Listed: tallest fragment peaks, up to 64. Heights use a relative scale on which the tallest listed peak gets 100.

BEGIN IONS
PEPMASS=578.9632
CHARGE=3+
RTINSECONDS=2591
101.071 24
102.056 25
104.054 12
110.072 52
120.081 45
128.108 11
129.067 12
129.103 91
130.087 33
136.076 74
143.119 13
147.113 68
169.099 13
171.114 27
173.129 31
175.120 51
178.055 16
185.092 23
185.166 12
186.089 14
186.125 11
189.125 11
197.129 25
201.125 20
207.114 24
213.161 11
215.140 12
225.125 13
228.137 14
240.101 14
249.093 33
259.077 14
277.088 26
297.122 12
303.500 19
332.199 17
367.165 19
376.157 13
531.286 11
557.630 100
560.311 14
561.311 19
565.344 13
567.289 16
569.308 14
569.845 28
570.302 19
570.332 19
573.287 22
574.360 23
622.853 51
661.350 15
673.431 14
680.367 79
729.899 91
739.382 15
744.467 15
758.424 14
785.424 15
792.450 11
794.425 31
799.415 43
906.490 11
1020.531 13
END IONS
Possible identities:
1. M[Oxidation]EVDDRTQAVINSIK (99%)
Monoisotopic mass: 1733.8618 Da
Mass error: +3.4 ppm
Explained intensity: 47%
Bonds covered: 9 of 14
Order not fixed by the main ion series: R6-Q8, I11-I14
Peak annotations: 101.071 imm. Q, 102.056 imm. E, 104.054 imm. M, 129.103 y1-H2O, 130.087 y1-NH3, 147.113 y1, 249.093 a2, 259.077 b2-H2O, 277.088 b2, 376.157 b3, 557.630 precursor-CH4SO+++, 565.344 y10++, 573.287 precursor-NH3+++, 574.360 y5, 622.853 y11++, 673.431 y6, 680.367 y12++, 729.899 y13++, 744.467 y7, 785.424 y14-H2O++, 794.425 y14++

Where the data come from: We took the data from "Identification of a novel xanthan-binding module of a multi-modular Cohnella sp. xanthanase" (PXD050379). The sample was sourced from Cohnella sp. Experimental condition: strain: 56 VKM B-36720; genome: JAZDQE000000000; material: culture supernatant (secretome); extract: in-gel tryptic digest. Enzymatic digestion was performed using trypsin. Instrument used: Q Exactive HF. Fragmentation used: HCD.